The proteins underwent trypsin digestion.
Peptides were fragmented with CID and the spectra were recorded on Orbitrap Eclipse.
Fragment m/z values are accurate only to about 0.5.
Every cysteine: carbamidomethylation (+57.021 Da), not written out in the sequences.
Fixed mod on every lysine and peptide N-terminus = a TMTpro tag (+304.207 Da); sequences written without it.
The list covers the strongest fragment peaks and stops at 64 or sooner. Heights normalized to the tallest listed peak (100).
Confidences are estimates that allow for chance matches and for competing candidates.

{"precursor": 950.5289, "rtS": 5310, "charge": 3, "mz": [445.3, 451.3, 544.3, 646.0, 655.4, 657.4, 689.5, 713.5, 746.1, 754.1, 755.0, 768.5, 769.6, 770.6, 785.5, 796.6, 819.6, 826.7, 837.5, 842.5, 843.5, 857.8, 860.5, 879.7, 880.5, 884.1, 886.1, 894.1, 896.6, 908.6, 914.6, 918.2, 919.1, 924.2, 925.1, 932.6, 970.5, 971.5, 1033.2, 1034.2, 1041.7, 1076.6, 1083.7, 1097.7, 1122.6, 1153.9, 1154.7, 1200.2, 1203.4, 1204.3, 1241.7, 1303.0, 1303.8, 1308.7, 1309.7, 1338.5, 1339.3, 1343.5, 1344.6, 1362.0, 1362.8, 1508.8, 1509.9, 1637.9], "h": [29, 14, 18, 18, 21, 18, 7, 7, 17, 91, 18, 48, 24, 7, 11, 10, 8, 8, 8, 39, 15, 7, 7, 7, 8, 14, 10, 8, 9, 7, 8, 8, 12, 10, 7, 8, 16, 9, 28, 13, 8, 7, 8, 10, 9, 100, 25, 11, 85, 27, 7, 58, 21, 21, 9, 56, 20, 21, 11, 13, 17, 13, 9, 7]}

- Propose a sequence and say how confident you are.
  GPPVLPEQSVSIEELQGQLVQAAR (0.99)

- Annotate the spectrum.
    445.3 y4
  544.3 y5
  657.4 y6
  785.5 y7
  842.5 y8
  970.5 y9
  1083.7 y10
  1041.7 y19 2+
  655.4 b4
  768.5 b5
  1122.6 b8
  1308.7 b10
  1508.8 b12
  1637.9 b13
  819.6 b13 2+
  884.1 b14 2+
  1033.2 b17 2+
  1153.9 b19 2+
  1203.4 b20 2+
  1303.0 b22 2+
  1338.5 b23 2+
  746.1 b12-H2O 2+
  837.5 a6
  769.6 b5 M+1
  843.5 y8 M+1
  971.5 y9 M+1
  1309.7 b10 M+1
  1509.9 b12 M+1

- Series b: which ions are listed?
  b4, b5, b8, b10, b12, b13, b14, b17, b19, b20, b22 and b23.

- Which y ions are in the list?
  y4, y5, y6, y7, y8, y9, y10 and y19.

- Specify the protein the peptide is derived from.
  Isoform 3 of Microtubule cross-linking factor 1 (MTCL1, Q9Y4B5-3), residues 632 to 655.